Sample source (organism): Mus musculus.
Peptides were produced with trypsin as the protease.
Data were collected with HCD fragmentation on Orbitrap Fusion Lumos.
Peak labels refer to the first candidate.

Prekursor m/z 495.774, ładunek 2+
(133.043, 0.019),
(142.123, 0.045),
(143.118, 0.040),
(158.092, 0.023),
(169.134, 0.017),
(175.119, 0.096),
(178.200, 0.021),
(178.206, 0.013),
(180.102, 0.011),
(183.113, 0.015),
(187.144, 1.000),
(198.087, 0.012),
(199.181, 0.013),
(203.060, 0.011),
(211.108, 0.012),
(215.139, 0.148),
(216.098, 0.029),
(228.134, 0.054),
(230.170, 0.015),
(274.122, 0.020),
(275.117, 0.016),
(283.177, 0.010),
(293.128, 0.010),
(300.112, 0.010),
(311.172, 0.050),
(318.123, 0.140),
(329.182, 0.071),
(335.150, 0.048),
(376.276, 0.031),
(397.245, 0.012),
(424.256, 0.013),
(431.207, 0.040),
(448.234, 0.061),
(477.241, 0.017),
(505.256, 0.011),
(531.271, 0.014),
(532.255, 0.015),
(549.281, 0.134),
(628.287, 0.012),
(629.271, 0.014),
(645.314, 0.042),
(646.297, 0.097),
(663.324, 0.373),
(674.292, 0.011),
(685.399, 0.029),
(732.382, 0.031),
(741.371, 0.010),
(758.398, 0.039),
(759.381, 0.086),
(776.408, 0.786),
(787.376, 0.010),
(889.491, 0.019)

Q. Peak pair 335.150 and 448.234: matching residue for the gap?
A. The gap is 113.084, which matches leucine or isoleucine (L/I), residue mass 113.084.

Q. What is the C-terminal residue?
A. The residue is arginine (R).

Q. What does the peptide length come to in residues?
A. The peptide is 8 residues long.

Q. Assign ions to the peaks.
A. 133.043 is Imm-C(cam), 158.092 is y(1)-NH3, 175.119 is y(1), 187.144 is a(2), 198.087 is NT-H2O internal, 215.139 is b(2), 216.098 is NT internal, 228.134 is LN internal, 274.122 is LC[Carbamidomethyl] internal, 311.172 is LNT-H2O internal, 318.123 is y(2)-NH3, 329.182 is LNT internal, 335.150 is y(2), 424.256 is b(4)-H2O, 431.207 is y(3)-NH3, 448.234 is y(3), 531.271 is y(4)-H2O, 532.255 is y(4)-NH3, 549.281 is y(4), 645.314 is y(5)-H2O, 646.297 is y(5)-NH3, 663.324 is y(5), 758.398 is y(6)-H2O, 759.381 is y(6)-NH3, 776.408 is y(6), 889.491 is y(7)

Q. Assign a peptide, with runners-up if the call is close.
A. TILNTLC[Carbamidomethyl]R
Match confidence: 99%

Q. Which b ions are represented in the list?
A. b2.

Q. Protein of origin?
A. Acyl-coenzyme A synthetase ACSM5, mitochondrial (Acsm5, Q8BGA8), residues 303 to 310.